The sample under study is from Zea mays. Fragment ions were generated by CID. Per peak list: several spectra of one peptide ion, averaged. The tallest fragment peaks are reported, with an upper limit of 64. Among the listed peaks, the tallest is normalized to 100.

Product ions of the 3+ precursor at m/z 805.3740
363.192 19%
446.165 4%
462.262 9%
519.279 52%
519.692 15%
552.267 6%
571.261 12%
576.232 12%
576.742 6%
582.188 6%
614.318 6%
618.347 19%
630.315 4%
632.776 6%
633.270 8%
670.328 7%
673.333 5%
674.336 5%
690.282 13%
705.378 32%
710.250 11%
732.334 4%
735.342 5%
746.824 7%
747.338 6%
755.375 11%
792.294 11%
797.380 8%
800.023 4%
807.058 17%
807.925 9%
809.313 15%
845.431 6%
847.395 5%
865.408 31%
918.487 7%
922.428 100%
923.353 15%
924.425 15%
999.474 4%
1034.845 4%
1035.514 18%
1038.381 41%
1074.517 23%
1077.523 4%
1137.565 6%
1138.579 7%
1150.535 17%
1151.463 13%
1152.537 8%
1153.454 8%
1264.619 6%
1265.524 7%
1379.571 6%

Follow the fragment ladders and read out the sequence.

Neutral precursor mass: 2413.100 Da, from m/z 805.3740 at charge 3+.

y ions in order from the C-terminus, measured from water plus a proton (19.018):
y ion 363.192: +344.174 = a stretch of undetermined residues
y ion 462.262: +99.070 = V
y ion 519.279: +57.017 = G
y ion 618.347: +99.068 = V
y ion 705.378: +87.031 = S
y ion 865.408: +160.030 = a gap that fits C + G (order open)
y ion 922.428: +57.020 = G
y ion 1035.514: +113.086 = L/I
y ion 1150.535: +115.021 = D
The whole peptide (MH+) lies 1263.57 above the last y ion, matching a stretch of undetermined residues

b fragments, read from the N-terminus, starting with one proton (1.007):
b ion 582.188: +581.181 = a stretch of undetermined residues
b ion 710.250: +128.062 = Q
b ion 809.313: +99.063 = V
b ion 923.353: +114.040 = N
b ion 1038.381: +115.028 = D
b ion 1151.463: +113.082 = L/I
b ion 1379.571: +228.108 = a gap that fits D + L/I, or E + V, or M + P (order open)

b 1151.463 plus y 1150.535 differs from the neutral mass plus two protons by 113.12 = L/I

The steps fix [gap 581.181]QVNDLLDLG[gap 160.030]SVGV[gap 344.174], where a mass stands for residues that they leave open. Any L could be I.

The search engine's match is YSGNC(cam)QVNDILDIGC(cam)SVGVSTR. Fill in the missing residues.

YSGNC(cam) accounts for the 581.181 gap (calc. 581.190).
C(cam) accounts for the 160.030 gap (calc. 160.031).
STR accounts for the 344.174 gap (calc. 344.181).
Peptide mass: 2413.100 Da (calculated).

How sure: 0.99
Explained peaks: y3 at 363.19, int(DIGC(cam)) at 446.17, y4 at 462.26, y5 at 519.28, b5 at 582.19, y6 at 618.35, y7 at 705.38, b6 at 710.25, b7-NH3 at 792.29, b7 at 809.31, y8-H2O at 847.40, y8 at 865.41, y9 at 922.43, b8 at 923.35, y10 at 1035.51, b9 at 1038.38, y11 at 1150.54, b10 at 1151.46, b12 at 1379.57